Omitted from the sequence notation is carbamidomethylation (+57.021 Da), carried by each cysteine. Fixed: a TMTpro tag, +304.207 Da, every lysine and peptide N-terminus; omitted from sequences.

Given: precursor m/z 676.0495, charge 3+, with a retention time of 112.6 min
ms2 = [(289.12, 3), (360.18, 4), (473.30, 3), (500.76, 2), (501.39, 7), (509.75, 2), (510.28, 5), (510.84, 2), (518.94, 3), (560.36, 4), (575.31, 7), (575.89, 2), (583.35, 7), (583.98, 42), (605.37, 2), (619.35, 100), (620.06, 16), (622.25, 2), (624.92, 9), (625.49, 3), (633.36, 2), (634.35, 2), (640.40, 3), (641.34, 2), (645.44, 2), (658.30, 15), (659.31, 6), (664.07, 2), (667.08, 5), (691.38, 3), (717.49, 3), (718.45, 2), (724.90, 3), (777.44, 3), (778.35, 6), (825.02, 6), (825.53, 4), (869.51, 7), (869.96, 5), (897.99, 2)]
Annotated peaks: b9++ (624.92), b14++ (869.51), b8++ (575.31), y8 (778.35), y6 (560.36), y4 (360.18), b12++ (777.44), y3 (289.12), y5 (473.30), b4 (645.44), b15++ (897.99)
Suggested sequence: VIGAYLDLVSMSLAGGR - 90%
PTMs: only the fixed ones; Chemical formula: C84[13C]7H153N21[15N]2O26S; Explained intensity: 16%; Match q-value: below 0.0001; Protein: Membrane protein (KY5_4678, A0A291QDV8); Organism: Streptomyces formicae

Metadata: The sample was sourced from Streptomyces formicae. The sample: material: whole-cell biomass; medium: SFM agar; time: 5 days growth. Digestion protease: trypsin. Fragmentation was carried out by CID, with Orbitrap Eclipse as the instrument. Fragment m/z values are accurate only to about 0.5.